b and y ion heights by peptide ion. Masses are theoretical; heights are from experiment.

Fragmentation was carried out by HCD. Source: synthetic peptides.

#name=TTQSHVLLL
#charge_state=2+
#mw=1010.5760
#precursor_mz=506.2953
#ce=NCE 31
132.102 / 55 = y_1; 203.103 / 28 = b_2; 245.186 / 47 = y_2; 278.130 / 5 = b_5++; 327.664 / 12 = b_6++; 384.206 / 5 = b_7++; 555.252 / 37 = b_5; 594.397 / 2 = y_5; 654.321 / 100 = b_6; 681.429 / 3 = y_6
767.405 / 92 = b_7; 809.488 / 11 = y_7; 880.489 / 21 = b_8

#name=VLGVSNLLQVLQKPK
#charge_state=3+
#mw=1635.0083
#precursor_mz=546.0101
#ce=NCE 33
147.113 / 4 = y_1; 213.160 / 19 = b_2; 244.166 / 18 = y_2; 270.181 / 5 = b_3; 372.261 / 8 = y_3; 500.319 / 7 = y_4; 613.403 / 15 = y_5; 634.390 / 34 = y_11++; 683.409 / 6 = b_7; 683.924 / 5 = y_12++
712.435 / 100 = y_13++; 768.977 / 32 = y_14++; 840.530 / 25 = y_7; 953.614 / 20 = y_8; 1180.741 / 6 = y_10; 1267.773 / 5 = y_11

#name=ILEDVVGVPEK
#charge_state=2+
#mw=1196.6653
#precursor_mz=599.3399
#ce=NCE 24
147.113 / 4 = y_1; 227.175 / 72 = b_2; 276.155 / 2 = y_2; 314.687 / 1 = y_6++; 356.218 / 12 = b_3; 364.221 / 1 = y_7++; 373.208 / 92 = y_3; 471.245 / 11 = b_4; 472.277 / 9 = y_4; 486.256 / 4 = y_9++
529.298 / 44 = y_5; 542.798 / 8 = y_10++; 570.313 / 15 = b_5; 628.366 / 43 = y_6; 669.382 / 8 = b_6; 726.403 / 10 = b_7; 727.435 / 14 = y_7; 825.472 / 15 = b_8; 842.462 / 30 = y_8; 971.504 / 100 = y_9
1051.567 / 1 = b_10; 1084.589 / 16 = y_10

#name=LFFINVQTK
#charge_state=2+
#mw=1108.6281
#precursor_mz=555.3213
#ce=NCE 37
147.113 / 8 = y_1; 248.160 / 26 = y_2; 261.160 / 100 = b_2; 351.711 / 1 = y_6++; 376.219 / 42 = y_3; 408.228 / 11 = b_3; 475.287 / 35 = y_4; 589.330 / 80 = y_5; 702.414 / 58 = y_6; 849.483 / 75 = y_7
996.551 / 13 = y_8

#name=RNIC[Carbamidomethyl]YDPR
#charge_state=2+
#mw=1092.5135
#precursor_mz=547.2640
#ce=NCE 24
175.119 / 1 = y_1; 272.172 / 100 = y_2; 544.266 / 1 = b_4; 707.329 / 1 = b_5; 822.356 / 85 = b_6; 919.409 / 1 = b_7; 937.420 / 1 = y_7